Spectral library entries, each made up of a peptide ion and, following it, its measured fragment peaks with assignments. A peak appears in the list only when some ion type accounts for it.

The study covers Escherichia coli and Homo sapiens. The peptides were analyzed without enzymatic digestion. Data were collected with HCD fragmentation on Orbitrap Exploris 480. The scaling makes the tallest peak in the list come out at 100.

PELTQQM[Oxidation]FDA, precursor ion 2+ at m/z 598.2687
"120.081","100" <Imm-F>
"187.071","9" <y2-H2O>
"199.108","21" <a2>
"205.082","22" <y2>
"227.103","49" <b2>
"340.189","23" <b3>
"410.138","11" <internal-M[Oxidation]FD>
"423.222","11" <b4-H2O>
"441.230","11" <b4>
"551.286","7" <b5-H2O>
"569.292","20" <b5>
"679.339","8" <b6-H2O>
"680.325","10" <b6-NH3>
"697.353","30" <b6>
"780.385","9" <b7-CH4SO>
"827.361","9" <b7-NH3>
"844.387","12" <b7>
Probability correct: 0.99

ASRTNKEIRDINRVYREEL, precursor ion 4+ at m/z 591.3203
"131.081","7" <a2>
"132.102","9" <y1>
"136.076","19" <Imm-Y>
"159.077","6" <b2>
"488.265","11" <y11³⁺>
"518.955","9" <b13³⁺>
"525.958","86" <y12³⁺>
"586.312","29" <b10²⁺>
"586.818","36" <precursor-H2O⁴⁺>
"587.065","86" <precursor-NH3⁴⁺>
"587.316","100" <precursor-NH3⁴⁺ isotope>
"596.328","28" <y9²⁺>
"653.844","8" <y10²⁺>
"658.361","10" <b6>
"683.368","11" <y16³⁺>
"709.355","8" <y5>
"759.409","12" <a7>
"769.400","9" <b7-H2O>
"779.925","5" <y12-NH3²⁺>
"780.422","5" <y12-NH3²⁺ isotope>
"787.406","46" <b7>
"808.420","11" <y6>
Probability correct: 0.99

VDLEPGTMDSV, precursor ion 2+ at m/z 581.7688
"118.087","42" <y1>
"187.108","32" <a2>
"205.119","64" <y2>
"215.103","57" <b2>
"238.119","15" <internal-PGT-H2O>
"256.130","42" <internal-PGT>
"300.194","7" <a3>
"302.135","8" <y3-H2O>
"320.145","7" <y3>
"328.188","54" <b3>
"334.107","7" <internal-MDS>
"348.122","7" <internal-TMD>
"358.162","18" <internal-DLE>
"387.173","16" <internal-PGTM>
"429.236","13" <a4>
"457.231","19" <b4>
"502.198","90" <internal-PGTMD>
"589.228","21" <internal-PGTMDS>
"688.298","36" <y7-H2O>
"694.346","7" <b7-H2O>
"706.309","100" <y7>
"712.352","10" <b7>
Probability correct: 0.99